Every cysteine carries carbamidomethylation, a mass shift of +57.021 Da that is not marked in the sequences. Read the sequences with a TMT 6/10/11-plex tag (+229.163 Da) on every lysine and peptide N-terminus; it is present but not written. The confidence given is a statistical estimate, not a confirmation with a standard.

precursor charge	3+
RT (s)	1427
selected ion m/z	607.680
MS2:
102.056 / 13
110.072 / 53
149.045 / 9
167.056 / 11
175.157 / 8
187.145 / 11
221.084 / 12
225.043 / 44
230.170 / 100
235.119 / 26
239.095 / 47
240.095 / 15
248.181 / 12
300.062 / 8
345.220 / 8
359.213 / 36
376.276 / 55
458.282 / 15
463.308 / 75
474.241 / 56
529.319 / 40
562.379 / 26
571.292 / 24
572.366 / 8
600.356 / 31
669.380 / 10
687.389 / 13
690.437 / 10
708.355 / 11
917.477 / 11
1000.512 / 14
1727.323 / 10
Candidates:
- EVAASTETIQVSK [high, 99%]
Mods: only the fixed ones
Chemical formula: C73[13C]8H139N17[15N]2O27
Share of listed intensity explained: 55%
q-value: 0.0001
Protein: Keratin 15 (krt15, B0UYS0)
Position in protein: 308-320
Protein's organism: Danio rerio
Stretches of unproven order: T6-E7, T8-I9
Ions assigned: imm E = 102.056; whole tag = 230.170; b1 = 359.213; y1 = 376.276; b2 = 458.282; y2 = 463.308; b3 = 529.319; y3 = 562.379; b4 = 600.356; b5-H2O = 669.380; b5 = 687.389; y4 = 690.437; b7 = 917.477; b8-H2O = 1000.512

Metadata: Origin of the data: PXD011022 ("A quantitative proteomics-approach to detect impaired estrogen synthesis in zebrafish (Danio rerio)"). Origin (species): Danio rerio. Sample conditions: material: liver; time: 21 days exposure. Peptides were produced with trypsin as the protease. Instrument of acquisition: Q Exactive.